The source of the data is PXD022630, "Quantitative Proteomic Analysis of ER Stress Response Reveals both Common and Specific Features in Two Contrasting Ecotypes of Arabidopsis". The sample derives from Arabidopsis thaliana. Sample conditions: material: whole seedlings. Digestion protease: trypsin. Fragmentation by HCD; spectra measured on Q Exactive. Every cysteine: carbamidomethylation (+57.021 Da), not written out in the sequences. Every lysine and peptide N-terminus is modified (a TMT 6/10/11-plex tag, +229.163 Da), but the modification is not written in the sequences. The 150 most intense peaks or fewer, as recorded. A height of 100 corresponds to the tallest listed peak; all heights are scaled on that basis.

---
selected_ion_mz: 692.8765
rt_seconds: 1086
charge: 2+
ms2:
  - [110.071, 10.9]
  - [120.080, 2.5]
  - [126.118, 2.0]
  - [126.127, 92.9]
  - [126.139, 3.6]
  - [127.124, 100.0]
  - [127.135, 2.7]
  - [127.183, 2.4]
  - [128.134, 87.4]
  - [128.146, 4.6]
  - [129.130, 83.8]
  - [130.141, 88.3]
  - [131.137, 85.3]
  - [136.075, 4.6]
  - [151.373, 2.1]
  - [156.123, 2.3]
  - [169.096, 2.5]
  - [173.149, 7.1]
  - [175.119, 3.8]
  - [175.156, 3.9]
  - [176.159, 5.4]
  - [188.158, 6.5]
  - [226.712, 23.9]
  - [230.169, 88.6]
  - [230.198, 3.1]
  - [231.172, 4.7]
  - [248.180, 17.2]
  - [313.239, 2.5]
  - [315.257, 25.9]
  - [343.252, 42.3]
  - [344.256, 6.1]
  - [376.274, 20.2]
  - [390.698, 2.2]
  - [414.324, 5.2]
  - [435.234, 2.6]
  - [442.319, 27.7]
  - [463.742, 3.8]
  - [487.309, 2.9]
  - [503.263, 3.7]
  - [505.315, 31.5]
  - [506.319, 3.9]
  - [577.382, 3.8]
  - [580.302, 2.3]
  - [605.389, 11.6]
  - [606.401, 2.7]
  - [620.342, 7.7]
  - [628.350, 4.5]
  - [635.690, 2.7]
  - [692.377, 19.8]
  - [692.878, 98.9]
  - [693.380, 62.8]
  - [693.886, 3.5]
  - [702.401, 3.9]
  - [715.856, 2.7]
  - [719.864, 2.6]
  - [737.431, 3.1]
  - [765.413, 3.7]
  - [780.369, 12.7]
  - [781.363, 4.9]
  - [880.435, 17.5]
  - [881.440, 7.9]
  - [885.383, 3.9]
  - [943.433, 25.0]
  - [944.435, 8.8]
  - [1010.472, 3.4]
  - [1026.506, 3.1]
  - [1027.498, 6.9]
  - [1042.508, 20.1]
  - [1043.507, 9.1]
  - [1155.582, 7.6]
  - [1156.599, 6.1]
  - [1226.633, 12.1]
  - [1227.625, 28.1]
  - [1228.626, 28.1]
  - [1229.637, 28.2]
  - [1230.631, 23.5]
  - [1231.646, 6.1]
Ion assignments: 376.27 y1+ +K, 505.32 y2+ +E, 620.34 y3+ +D, 780.37 y4+ +C, 943.43 y5+ +Y, 1042.51 y6+ +V, 343.25 b1+ +L, 442.32 b2+ +V, 605.39 b3+ +Y, 765.41 b4+ +C, 880.44 b5+ +D, 487.31 y2-H2O+, 315.26 a1+, 414.32 a2+, 577.38 a3+, 692.88 precursor++, 136.08 imm Y, 230.17 intact tag, 126.12 reporter ion, 126.13 reporter ion, 127.12 reporter ion, 127.14 reporter ion, 128.13 reporter ion, 129.13 reporter ion, 130.14 reporter ion, 131.14 reporter ion, 231.17 intact tag isotope, 344.26 b1+ isotope, 506.32 y2+ isotope, 606.40 b3+ isotope, 693.38 precursor++ isotope, 693.89 precursor++ 2nd isotope, 781.36 y4+ isotope, 881.44 b5+ isotope, 944.44 y5+ isotope, 1043.51 y6+ isotope
Best match: LVYCDEK
Confidence in the match: near certain, 99%
Elemental formula: C56[13C]8H103N11[15N]2O18S
Calculated monoisotopic mass: 1383.7474 Da
Precursor mass error: -6.4 ppm
Intensity explained: 78%